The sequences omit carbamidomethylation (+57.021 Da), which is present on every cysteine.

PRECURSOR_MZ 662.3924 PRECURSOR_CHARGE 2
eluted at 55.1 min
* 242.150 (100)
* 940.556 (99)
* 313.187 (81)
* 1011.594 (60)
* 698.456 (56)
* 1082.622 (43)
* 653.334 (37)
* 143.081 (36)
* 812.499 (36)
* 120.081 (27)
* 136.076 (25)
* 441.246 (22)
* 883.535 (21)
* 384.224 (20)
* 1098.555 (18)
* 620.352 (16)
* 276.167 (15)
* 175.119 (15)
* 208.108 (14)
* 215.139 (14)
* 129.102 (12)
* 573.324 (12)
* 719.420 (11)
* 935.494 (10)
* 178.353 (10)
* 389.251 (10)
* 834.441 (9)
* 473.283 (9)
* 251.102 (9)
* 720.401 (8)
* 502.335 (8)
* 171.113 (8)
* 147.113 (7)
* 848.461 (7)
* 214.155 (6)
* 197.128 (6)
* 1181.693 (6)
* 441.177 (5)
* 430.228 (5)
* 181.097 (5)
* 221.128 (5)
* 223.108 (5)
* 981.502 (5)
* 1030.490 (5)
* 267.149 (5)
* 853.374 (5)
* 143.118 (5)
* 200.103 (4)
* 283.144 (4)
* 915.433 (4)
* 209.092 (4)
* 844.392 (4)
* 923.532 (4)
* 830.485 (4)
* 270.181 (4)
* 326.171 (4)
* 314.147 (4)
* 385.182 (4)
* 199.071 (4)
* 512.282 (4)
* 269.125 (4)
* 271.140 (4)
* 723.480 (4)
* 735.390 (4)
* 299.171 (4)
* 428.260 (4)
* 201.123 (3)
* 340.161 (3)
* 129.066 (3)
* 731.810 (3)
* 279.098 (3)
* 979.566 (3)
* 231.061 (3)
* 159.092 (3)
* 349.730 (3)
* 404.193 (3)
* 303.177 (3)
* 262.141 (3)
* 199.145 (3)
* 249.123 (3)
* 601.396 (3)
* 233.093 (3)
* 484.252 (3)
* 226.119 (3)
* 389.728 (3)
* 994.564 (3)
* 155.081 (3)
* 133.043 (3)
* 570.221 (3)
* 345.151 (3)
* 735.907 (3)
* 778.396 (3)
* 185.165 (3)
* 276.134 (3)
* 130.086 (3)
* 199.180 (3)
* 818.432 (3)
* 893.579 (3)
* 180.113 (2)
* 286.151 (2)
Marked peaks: 175.119 = y1, 276.167 = y2, 389.251 = y3, 502.335 = y4, 698.456 = y6, 349.730 = y6^2, 812.499 = y7, 883.535 = y8, 940.556 = y9, 1011.594 = y10, 1082.622 = y11, 1181.693 = y12, 143.081 = b1, 242.150 = b2, 313.187 = b3, 384.224 = b4, 441.246 = b5, 512.282 = b6, 923.532 = y9-NH3, 994.564 = y10-NH3, 214.155 = a2, 129.066 = internal AG, 143.118 = internal VA-CO, 171.113 = internal VA, 197.128 = internal PV, 200.103 = internal AAG, 215.139 = internal IT, 271.140 = internal AAGA, 299.171 = internal VAAG, 314.147 = internal AGAN, 340.161 = internal GANP
Peptide candidates:
  [Carbamyl]-VVAAGANPVLITR [highly likely, 90%]
Calculated monoisotopic mass: 1322.7670 Da; Precursor error: +2.4 ppm; Matched intensity: 62%; Cleavages seen: 11 of 12; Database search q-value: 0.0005; Residues the ladder does not order: P8-V9

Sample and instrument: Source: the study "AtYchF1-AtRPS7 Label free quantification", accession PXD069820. Sample origin: Arabidopsis thaliana. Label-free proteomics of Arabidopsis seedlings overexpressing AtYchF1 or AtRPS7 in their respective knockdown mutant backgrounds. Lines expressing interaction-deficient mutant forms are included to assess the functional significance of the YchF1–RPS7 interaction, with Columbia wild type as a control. Conditions of this sample: material: whole seedlings; time: 11 days old. The proteins were cleaved with trypsin. Acquisition details: instrument Orbitrap Fusion Lumos, fragmentation HCD.